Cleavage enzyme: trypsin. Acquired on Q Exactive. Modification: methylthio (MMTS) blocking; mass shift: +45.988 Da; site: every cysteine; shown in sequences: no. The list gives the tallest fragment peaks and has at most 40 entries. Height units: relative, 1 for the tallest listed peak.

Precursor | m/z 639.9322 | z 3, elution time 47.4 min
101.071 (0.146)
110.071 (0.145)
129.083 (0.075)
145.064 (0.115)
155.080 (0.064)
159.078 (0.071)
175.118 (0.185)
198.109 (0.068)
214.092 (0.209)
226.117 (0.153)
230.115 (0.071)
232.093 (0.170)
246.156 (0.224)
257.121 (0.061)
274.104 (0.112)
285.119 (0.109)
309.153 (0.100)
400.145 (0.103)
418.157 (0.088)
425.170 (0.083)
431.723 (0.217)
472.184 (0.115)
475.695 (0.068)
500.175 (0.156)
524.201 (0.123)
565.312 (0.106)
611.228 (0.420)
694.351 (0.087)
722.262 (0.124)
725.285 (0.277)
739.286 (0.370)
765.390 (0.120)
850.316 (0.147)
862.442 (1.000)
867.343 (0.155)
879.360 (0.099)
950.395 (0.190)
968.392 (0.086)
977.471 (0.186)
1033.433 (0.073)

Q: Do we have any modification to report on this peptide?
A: No modification to report.

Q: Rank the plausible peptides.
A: VNCHPQPGATQQSCEAR (0.99)

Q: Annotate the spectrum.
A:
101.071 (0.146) Q immonium
110.071 (0.145) H immonium
129.083 (0.075) ?
145.064 (0.115) ?
155.080 (0.064) int. PG
159.078 (0.071) ?
175.118 (0.185) y1
198.109 (0.068) ?
214.092 (0.209) ?
226.117 (0.153) int. PQ
230.115 (0.071) int. TQ
232.093 (0.170) ?
246.156 (0.224) y2
257.121 (0.061) ?
274.104 (0.112) ?
285.119 (0.109) ?
309.153 (0.100) ?
400.145 (0.103) ?
418.157 (0.088) ?
425.170 (0.083) y7-H2O++
431.723 (0.217) ?
472.184 (0.115) ?
475.695 (0.068) ?
500.175 (0.156) b4
524.201 (0.123) y4
565.312 (0.106) ?
611.228 (0.420) y5
694.351 (0.087) ?
722.262 (0.124) y6-NH3
725.285 (0.277) b6
739.286 (0.370) y6
765.390 (0.120) ?
850.316 (0.147) y7-NH3
862.442 (1.000) ?
867.343 (0.155) y7
879.360 (0.099) b8
950.395 (0.190) b9
968.392 (0.086) y8
977.471 (0.186) ?
1033.433 (0.073) b10-H2O

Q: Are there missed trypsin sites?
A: The peptide contains none.